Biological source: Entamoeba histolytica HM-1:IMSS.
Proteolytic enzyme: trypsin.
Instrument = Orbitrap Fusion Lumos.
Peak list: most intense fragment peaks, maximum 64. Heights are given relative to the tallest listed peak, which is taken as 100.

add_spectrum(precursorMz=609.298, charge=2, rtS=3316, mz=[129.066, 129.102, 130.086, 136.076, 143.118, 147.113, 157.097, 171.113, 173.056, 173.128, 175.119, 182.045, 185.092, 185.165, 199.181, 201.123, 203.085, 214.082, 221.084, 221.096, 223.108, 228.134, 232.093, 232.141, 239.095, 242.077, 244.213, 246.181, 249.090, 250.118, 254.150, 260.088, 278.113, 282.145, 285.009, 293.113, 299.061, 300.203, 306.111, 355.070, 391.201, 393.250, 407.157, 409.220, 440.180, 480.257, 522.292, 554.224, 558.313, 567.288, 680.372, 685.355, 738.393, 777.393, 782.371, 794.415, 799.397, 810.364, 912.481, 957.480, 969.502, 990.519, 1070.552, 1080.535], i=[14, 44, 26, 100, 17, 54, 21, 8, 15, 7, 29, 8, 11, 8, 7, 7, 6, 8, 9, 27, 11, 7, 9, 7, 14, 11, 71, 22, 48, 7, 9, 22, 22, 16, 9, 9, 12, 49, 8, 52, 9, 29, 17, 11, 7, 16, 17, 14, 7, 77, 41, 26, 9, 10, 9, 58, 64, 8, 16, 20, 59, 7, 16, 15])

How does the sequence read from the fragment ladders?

Taking the precursor at m/z 609.298 with its charge of 2+, we get a neutral mass of 1216.581 Da.

y-ion series, C-terminus onward, starting at 19.018 (water plus a proton):
y1 147.113: +128.095 = K
y2 246.181: +99.068 = V
y3 393.250: +147.069 = F
y4 522.292: +129.042 = E
y5 685.355: +163.063 = Y
y6 799.397: +114.042 = N
y7 912.481: +113.084 = L/I
y8 969.502: +57.021 = G
y9 1070.552: +101.050 = T
The whole peptide (MH+) lies 147.04 above the last y ion, matching M(+15.99)

Reading the b ions from the N-terminus, with a proton (1.007) as the start:
b2 249.090: +248.083 = possibly M(+15.99) + T
b3 306.111: +57.021 = G

With a calculated mass of 1216.580 Da, M[Oxidation]TGINYEFVK is the matched peptide. These steps cannot tell L from I.

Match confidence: 99%
Fragment matches: y1 (147.11), y2 (246.18), y3 (393.25), y4 (522.29), y5 (685.36), y6 (799.40), y7 (912.48), y8 (969.50), y9 (1070.55), b2 (249.09), b3 (306.11), y1-H2O (129.10), y1-NH3 (130.09), y6-NH3 (782.37), y6-H2O++ (391.20), b2-CH4SO (185.09), a2 (221.10), a3 (278.11), internal NYE (407.16), internal YEF (440.18), internal NYEF (554.22), imm Y (136.08)
Likely interfering peptide: DGSYNLSASFR (2+, m/z 608.78): b2 (173.06), y1 (175.12), b3 (260.09), y3 (409.22), y4 (480.26), y5 (567.29), y6 (680.37), y7 (794.42), y8 (957.48)